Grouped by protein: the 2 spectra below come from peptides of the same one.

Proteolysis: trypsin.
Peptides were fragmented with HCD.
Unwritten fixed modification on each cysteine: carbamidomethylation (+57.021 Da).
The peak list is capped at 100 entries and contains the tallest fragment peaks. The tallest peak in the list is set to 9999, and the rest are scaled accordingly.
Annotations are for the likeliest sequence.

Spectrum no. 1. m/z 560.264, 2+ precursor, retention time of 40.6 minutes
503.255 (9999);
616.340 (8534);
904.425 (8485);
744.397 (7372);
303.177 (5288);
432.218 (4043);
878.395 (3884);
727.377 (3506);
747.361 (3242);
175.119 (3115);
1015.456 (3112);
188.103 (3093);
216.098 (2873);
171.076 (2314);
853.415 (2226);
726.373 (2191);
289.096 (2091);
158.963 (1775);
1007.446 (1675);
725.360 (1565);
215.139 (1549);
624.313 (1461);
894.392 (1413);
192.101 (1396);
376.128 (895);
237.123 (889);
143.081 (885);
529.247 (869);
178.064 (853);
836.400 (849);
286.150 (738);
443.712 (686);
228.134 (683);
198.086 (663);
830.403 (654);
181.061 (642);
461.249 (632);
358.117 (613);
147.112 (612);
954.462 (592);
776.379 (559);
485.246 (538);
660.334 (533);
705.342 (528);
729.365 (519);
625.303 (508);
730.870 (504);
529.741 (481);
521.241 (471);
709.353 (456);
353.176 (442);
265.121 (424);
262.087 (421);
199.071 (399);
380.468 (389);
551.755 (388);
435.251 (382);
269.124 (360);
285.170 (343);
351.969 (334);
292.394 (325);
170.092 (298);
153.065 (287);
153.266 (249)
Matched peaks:
503.255 → y4
616.340 → y5
904.425 → y7
744.397 → y6
303.177 → y2
432.218 → y3
727.377 → y6-NH3
175.119 → y1
188.103 → a2
216.098 → b2
289.096 → CQ internal
376.128 → b3
286.150 → y2-NH3
443.712 → y7-H2O++
198.086 → b2-H2O
358.117 → b3-H2O
485.246 → y4-H2O
262.087 → TC internal
199.071 → b2-NH3
551.755 → parent-NH3++
Match: NTCQLAEQR, secure, 99%

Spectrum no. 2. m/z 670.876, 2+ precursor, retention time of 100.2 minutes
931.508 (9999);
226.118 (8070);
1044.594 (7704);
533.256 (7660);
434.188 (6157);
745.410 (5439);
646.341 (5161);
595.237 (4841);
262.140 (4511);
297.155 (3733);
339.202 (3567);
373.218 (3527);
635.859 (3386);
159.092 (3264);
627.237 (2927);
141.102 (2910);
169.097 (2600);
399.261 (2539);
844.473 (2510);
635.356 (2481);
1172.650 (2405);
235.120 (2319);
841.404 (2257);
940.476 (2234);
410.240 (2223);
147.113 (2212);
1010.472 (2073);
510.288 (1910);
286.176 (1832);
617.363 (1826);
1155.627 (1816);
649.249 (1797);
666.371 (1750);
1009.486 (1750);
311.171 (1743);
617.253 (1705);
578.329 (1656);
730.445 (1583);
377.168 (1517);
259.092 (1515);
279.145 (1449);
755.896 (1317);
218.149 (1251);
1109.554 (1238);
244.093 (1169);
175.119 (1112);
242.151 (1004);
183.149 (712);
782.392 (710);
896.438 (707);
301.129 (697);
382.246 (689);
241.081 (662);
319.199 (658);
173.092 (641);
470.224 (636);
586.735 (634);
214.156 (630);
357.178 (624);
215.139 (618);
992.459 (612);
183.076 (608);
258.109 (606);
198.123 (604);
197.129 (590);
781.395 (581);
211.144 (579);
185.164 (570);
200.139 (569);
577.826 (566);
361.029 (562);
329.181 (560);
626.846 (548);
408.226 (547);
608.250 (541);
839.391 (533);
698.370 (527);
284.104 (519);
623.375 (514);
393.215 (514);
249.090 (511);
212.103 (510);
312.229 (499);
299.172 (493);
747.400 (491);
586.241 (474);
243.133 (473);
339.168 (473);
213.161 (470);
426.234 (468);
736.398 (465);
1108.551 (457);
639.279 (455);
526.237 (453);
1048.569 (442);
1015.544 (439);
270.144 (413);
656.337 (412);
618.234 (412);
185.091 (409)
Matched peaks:
931.508 → y9
226.118 → PQ internal
1044.594 → y10
533.256 → y5
434.188 → y4
745.410 → y7
646.341 → y6
262.140 → y2
297.155 → b3
339.202 → PQL internal
635.859 → y12++ iso1
141.102 → a2
169.097 → b2
399.261 → LSVV internal
844.473 → y8
635.356 → y12++
1172.650 → y11
410.240 → b4
147.113 → y1
286.176 → SVV internal
1155.627 → y11-NH3
311.171 → QLS-H2O internal
578.329 → b6-H2O
377.168 → y3
279.145 → b3-H2O
242.151 → QL internal
382.246 → a4
214.156 → QL-CO internal
198.123 → PQ-CO internal
185.164 → VI-CO internal
577.826 → y11-H2O++
329.181 → QLS internal
626.846 → y12-NH3++
393.215 → b4-NH3
312.229 → VVI internal
213.161 → VI internal
426.234 → PQLS internal
Match: APQLSVVIVGDDK, secure, 99%

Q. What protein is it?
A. Bifunctional protein FolD (folD, Q6MI74, Bdellovibrio bacteriovorus).

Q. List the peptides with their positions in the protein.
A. APQLSVVIVGDDK (32-44), NTCQLAEQR (274-282).

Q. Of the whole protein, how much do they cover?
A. 22 of 288 residues covered (8%).